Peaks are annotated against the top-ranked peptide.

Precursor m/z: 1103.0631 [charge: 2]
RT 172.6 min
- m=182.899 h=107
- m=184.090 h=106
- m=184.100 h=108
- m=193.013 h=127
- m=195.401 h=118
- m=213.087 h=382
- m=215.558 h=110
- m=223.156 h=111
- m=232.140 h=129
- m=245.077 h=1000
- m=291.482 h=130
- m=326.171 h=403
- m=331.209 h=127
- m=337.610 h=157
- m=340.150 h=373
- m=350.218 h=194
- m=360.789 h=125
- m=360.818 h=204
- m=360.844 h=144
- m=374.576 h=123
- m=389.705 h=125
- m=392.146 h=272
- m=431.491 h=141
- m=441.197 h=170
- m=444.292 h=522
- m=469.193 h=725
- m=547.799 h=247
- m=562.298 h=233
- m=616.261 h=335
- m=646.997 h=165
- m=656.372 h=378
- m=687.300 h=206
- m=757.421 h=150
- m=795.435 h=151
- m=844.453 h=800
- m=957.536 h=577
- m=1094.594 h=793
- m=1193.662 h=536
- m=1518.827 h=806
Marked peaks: internal-DE = 245.077, y14 = 1518.827, y8 = 844.453, y10 = 1094.594, b4 = 469.193, y9 = 957.536, y11 = 1193.662, y4 = 444.292, internal-PDI = 326.171, internal-PD = 213.087, y6 = 656.372, b3 = 340.150, b5 = 616.261, internal-DEF = 392.146, y10^2 = 547.799, internal-PDIVH = 562.298, b6 = 687.300, internal-IVH = 350.218, a4 = 441.197, y15^2 = 795.435, y7 = 757.421, y2 = 232.140, y3 = 331.209
Match: (-17.03)-QLDEFAPDIVHISTPDIVGR - almost certain, 99%
Modified residues: cyclisation to pyroglutamate on the N-terminus; Theoretical neutral mass: 2204.1113 Da; Precursor mass error: +0.1 ppm; Bonds covered: 13 of 19; Species: Chlorobaculum tepidum

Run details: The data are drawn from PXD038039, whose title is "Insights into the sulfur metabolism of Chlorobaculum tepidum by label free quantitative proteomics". The sample was obtained from Chlorobaculum tepidum TLS. Sample conditions: material: whole cell lysate; time: 40 hours post incubation. Digestion was done with trypsin. Fragment ions were generated by HCD.